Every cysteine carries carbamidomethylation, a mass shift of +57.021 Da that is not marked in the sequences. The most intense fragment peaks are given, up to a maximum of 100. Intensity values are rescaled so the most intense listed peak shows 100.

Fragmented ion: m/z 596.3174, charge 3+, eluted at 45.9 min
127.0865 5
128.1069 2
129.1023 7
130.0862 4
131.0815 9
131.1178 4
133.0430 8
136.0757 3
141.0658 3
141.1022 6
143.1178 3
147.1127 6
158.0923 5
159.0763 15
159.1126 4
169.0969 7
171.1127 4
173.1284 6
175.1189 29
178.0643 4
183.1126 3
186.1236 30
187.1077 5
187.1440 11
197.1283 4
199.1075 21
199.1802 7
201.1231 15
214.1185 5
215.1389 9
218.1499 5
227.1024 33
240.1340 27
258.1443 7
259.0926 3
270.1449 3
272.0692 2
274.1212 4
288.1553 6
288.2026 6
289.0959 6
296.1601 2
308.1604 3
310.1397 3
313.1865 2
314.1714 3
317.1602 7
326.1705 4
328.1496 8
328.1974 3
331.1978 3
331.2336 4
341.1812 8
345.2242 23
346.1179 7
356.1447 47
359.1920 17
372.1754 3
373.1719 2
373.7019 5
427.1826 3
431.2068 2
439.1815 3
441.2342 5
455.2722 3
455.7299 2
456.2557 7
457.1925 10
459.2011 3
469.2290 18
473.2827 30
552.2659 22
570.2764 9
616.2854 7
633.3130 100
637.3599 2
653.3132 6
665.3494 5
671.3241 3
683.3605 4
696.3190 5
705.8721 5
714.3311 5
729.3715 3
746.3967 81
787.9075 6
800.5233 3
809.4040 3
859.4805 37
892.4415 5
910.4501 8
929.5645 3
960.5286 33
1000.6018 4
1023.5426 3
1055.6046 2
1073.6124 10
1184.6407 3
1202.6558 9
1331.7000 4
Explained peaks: 175.1189: y1 +R, 288.2026: y2 +I, 345.2242: y3 +G, 473.2827: y4 +Q, 633.3130: y5 +C, 317.1602: y5 2+, 746.3967: y6 +L, 373.7019: y6 2+, 859.4805: y7 +L, 960.5286: y8 +T, 1073.6124: y9 +L, 1202.6558: y10 +E, 1331.7000: y11 +E, 159.0763: b2 +AS, 258.1443: b3 +V, 359.1920: b4 +T, 714.3311: b7 +PEE, 158.0923: y1-NH3, 328.1974: y3-NH3, 455.2722: y4-H2O, 456.2557: y4-NH3, 616.2854: y5-NH3, 729.3715: y6-NH3, 1055.6046: y9-H2O, 1184.6407: y10-H2O, 705.8721: y12-H2O 2+, 141.0658: b2-H2O, 240.1340: b3-H2O, 341.1812: b4-H2O, 696.3190: b7-H2O, 809.4040: b8-H2O, 910.4501: b9-H2O, 1023.5426: b10-H2O, 131.0815: a2, 331.1978: a4, 143.1178: int(GI-CO), 159.1126: int(SV-CO), 169.0969: int(SV-H2O), 171.1127: int(GI), 173.1284: int(VT-CO), 183.1126: int(VT-H2O), 187.1077: int(SV), 187.1440: int(LT-CO), 197.1283: int(LT-H2O), 199.1075: int(TP), 201.1231: int(VT), 215.1389: int(LT), 227.1024: int(PE), 259.0926: int(EE), 270.1449: int(SVT-H2O), 274.1212: int(LC), 288.1553: int(SVT), 289.0959: int(CQ), 310.1397: int(TPE-H2O), 328.1496: int(TPE), 346.1179: int(CQG), 356.1447: int(PEE), 372.1754: int(EEL), 457.1925: int(TPEE), 459.2011: int(LCQG), 469.2290: int(PEEL), 570.2764: int(PEELT), 683.3605: int(PEELTL), 133.0430: imm. C(cam)
Leading candidate: ASVTPEELTLLCQGIR - 99%
Molecular formula: C76H131N21O26S
Precursor error: +0.5 ppm
Matched intensity: 81%
Backbone bonds with an ion: 14 of 15
Precursor neutral mass: 1785.930 Da
Residues whose order the peaks leave open: A1-S2

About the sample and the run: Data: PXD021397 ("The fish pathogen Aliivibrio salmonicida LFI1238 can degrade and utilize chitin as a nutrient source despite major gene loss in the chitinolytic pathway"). The biological material was derived from Aliivibrio salmonicida LFI1238. Experimental condition: strain: LFI1238; medium: minimal medium with 1% beta-chitin as sole carbon source; time: mid-exponential phase. Proteins were subjected to digestion with trypsin. Fragmentation by HCD; spectra measured on Q Exactive.